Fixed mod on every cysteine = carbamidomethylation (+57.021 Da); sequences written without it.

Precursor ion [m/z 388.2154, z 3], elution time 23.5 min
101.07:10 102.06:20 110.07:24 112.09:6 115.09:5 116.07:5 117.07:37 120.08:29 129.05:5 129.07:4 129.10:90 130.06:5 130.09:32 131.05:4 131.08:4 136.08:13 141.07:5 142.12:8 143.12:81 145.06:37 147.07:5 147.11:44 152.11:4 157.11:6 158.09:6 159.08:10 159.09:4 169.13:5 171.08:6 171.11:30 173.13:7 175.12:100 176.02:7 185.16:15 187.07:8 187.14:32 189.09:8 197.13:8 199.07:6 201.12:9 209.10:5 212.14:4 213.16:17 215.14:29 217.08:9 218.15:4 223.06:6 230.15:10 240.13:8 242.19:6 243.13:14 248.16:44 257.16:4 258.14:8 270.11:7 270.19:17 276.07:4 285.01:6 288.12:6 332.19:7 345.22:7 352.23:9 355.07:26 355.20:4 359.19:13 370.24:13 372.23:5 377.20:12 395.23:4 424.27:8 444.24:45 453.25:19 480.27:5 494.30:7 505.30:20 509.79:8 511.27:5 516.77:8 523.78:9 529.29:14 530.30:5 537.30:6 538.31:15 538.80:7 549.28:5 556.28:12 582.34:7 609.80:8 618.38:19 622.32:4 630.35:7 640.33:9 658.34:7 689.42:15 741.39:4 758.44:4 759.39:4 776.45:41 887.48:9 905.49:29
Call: SGIESALKETK
Certainty: confident, 99%
Also possible: n/a
PTMs: none | Formula: C49H87N13O19 | Calculated mass: 1161.6241 Da | Precursor error: +0.2 ppm | Explained intensity: 44% | Cleavages seen: 10 of 10 | Order not shown by the fragments: none
Peaks accounted for:
129.10,y1-H2O
444.24,y8-H2O^2
147.11,y1
248.16,y2
776.45,y7
117.07,a2
145.06,b2
130.09,y1-NH3
905.49,y8
102.06,imm E
505.30,y4
453.25,y8^2
618.38,y5
538.31,y10^2
689.42,y6
359.19,y3-H2O
377.20,y3
230.15,a3
640.33,b7-H2O
887.48,y8-H2O
509.79,y9^2
240.13,b3-H2O
258.14,b3
345.22,y6^2
630.35,a7
270.11,internal ESA-H2O
658.34,b7
288.12,internal ESA
116.07,y2-NH3^2
758.44,y7-H2O

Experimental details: The sample material stems from Homo sapiens. Sample conditions: material: ejaculated spermatozoa. For digestion, trypsin was used. Precursors were fragmented using HCD.